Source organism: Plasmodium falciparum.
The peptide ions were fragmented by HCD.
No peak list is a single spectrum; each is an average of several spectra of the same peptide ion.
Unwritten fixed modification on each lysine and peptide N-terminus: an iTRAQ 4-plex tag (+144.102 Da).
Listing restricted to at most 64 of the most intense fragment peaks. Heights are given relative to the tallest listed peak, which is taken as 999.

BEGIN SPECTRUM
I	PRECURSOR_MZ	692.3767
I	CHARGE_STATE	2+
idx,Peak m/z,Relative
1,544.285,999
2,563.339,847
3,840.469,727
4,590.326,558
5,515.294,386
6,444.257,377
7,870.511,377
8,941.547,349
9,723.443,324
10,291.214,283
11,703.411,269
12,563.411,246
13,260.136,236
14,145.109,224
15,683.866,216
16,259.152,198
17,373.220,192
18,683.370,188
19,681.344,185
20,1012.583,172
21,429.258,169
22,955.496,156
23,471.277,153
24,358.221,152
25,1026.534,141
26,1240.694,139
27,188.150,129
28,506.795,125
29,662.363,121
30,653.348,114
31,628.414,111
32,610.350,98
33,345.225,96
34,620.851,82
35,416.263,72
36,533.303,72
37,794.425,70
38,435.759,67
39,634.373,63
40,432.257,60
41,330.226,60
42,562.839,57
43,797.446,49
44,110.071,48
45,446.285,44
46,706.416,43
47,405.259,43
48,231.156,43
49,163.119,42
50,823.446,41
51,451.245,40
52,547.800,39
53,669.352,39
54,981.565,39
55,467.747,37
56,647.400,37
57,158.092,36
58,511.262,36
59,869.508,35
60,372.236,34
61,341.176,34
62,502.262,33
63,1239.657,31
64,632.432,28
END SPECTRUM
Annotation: y3 +LGR at 345.225 | y4 +S at 432.257 | y5 +T at 533.303 | y6 +G at 590.326 | y7 +L at 703.411 | y8 +H at 840.469 | y9 +D at 955.496 | y10 +A at 1026.534 | b1 +N at 259.152 | b2 +V at 358.221 | b3 +A at 429.258 | b4 +D at 544.285 | b5 +H at 681.344 | b6 +L at 794.425 | y1-17 at 158.092 | y5-18 at 515.294 | y8-17 at 823.446 | b8-18^2 at 467.747 | b9-18^2 at 511.262 | a1 at 231.156 | a2 at 330.226 | a5 at 653.348 | parent-18^2 at 683.370 | parent-17^2 at 683.866 | imm H at 110.071 | whole tag at 145.109
Peptide candidates: {"NVADHLGTSLGR": "very high"}
Modifications: only the fixed ones
Molecular formula: C55[13C]3H98N19[15N]O19
Calculated mass: 1382.7388 Da
Explained intensity: 50%
Backbone bonds with an ion: 9 of 11